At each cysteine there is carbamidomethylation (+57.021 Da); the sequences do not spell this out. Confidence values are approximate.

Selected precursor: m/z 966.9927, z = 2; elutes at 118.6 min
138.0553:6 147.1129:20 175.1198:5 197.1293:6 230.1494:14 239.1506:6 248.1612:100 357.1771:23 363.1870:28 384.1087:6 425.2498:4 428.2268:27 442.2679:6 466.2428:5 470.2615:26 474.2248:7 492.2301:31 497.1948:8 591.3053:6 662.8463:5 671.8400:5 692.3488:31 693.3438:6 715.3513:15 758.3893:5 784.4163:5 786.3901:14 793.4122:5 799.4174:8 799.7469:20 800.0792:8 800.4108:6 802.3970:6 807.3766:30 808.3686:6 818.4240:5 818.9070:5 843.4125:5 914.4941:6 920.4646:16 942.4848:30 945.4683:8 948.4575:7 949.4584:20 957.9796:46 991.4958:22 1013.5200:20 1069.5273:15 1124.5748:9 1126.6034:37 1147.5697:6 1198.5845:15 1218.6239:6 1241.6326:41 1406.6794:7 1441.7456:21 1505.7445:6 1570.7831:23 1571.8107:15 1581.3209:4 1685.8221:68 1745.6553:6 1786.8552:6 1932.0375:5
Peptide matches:
- VRGDVGMAGVAIDTVEDTK, probability 99%
Mods: none; Formula: C80H137N23O30S; Calculated mass: 1931.9622 Da; Precursor error: +4.4 ppm; Intensity explained: 71%; Bonds covered: 14 of 18; Protein match: Methylmalonyl-CoA mutase, mitochondrial (Mmut, P16332); Protein positions: 151-169; Taxon: Mus musculus
Annotation:
248.1612: y2
1685.8221: b17
957.9796: parent-H2O++
1241.6326: b13
1126.6034: b12
692.3488: y6
492.2301: y4
942.4848: b10
807.3766: y7
363.1870: y3
428.2268: b4
1570.7831: b16
991.4958: y9
1441.7456: b15
1013.5200: b11
147.1129: y1
920.4646: y8
715.3513: b7
786.3901: b8
230.1494: y2-H2O
474.2248: y4-H2O
1406.6794: y14
1218.6239: y12
1505.7445: y15
914.4941: a10
1786.8552: b18
1147.5697: y11
239.1506: b2-NH3
591.3053: y5
843.4125: b9
662.8463: b14-H2O++
671.8400: b14++

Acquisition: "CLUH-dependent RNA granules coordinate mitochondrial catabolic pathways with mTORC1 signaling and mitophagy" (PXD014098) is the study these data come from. The analysed material came from Mus musculus. Recorded for this sample: material: primary hepatocytes; genotype: liver-specific Cluh knockout. Enzyme: trypsin. Instrument: Q Exactive, HCD.